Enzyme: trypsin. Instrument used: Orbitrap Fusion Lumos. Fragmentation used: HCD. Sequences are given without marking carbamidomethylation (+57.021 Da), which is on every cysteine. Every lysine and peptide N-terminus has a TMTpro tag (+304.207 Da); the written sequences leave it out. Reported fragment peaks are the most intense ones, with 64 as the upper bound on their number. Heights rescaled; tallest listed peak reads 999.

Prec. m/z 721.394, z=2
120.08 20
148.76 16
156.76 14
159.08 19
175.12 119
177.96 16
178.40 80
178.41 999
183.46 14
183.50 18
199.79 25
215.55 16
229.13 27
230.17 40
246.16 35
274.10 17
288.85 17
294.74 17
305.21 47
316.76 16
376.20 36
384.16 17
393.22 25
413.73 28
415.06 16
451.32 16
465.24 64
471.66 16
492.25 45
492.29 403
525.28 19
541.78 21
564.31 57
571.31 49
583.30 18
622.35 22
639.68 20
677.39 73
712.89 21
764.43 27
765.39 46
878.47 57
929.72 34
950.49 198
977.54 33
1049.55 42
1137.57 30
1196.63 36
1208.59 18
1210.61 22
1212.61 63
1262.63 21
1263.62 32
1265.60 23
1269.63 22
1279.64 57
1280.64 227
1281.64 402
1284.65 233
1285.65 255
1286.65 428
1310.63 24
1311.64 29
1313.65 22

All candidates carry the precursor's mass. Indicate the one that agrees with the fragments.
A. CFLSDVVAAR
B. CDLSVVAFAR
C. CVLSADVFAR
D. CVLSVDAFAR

Candidate C. Matching the b and y ions to the spectrum gives 5 for A, 7 for B, 14 for C and 12 for D.

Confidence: 99%
Peak annotations: Imm-F at 120.08, y1 at 175.12, y2-NH3 at 229.13, y2 at 246.16, int(SAD) at 274.10, whole tag at 305.21, y3-NH3 at 376.20, y3 at 393.22, b1 at 465.24, y4 at 492.29, b2 at 564.31, b3 at 677.39, b4 at 764.43, y7 at 765.39, y8 at 878.47, b6 at 950.49, y9 at 977.54, b7 at 1049.55, b8 at 1196.63